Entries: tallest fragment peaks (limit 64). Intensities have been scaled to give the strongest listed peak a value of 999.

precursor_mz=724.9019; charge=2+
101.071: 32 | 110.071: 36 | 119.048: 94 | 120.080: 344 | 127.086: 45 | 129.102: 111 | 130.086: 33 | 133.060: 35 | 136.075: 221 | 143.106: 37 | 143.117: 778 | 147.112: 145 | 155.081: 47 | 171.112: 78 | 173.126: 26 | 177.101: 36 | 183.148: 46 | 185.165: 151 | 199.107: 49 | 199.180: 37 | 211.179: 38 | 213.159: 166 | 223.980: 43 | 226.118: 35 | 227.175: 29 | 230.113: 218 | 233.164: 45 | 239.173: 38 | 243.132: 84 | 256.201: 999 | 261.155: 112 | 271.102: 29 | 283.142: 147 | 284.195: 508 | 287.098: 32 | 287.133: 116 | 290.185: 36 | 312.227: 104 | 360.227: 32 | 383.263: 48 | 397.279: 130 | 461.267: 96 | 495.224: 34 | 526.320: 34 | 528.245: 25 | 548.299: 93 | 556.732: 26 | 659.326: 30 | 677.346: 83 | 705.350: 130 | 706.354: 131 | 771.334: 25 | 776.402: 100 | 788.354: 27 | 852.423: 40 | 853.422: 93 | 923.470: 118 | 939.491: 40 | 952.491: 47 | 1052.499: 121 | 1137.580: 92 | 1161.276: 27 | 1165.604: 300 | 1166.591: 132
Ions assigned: y(1) +K at 147.11, y(2) +N at 261.16, y(3) +V at 360.23, y(4) +T at 461.27, y(5) +S at 548.30, y(6) +E at 677.35, y(7) +V at 776.40, y(8) +F at 923.47, y(10) +LE at 1165.60, b(1) +(cam)-L at 171.11, b(2) +L at 284.20, b(3) +L at 397.28, b(4) +E at 526.32, y(1)-H2O at 129.10, y(1)-NH3 at 130.09, y(6)-H2O at 659.33, a(1) at 143.12, a(2) at 256.20, int LL-CO at 199.18, int LL at 227.18, int LE at 243.13, Imm-F at 120.08
Potential peptides:
  (cam)-LLLEFVESTVNK (prob. 0.85)
Calculated monoisotopic mass: 1447.7922 Da
Precursor mass error: -2.1 ppm
Cleavages seen: 11 of 11
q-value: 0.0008
Neutral mass: 1447.789 Da

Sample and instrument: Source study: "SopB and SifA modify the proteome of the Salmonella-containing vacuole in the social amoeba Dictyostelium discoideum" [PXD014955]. Species listed for the study: Dictyostelium discoideum and Salmonella enterica subsp. enterica serovar Typhimurium str. 14028S. Experimental condition: fraction: gel slice 5. Enzyme used for proteolysis: trypsin. The instrument in this experiment was Q Exactive; ions were fragmented by HCD.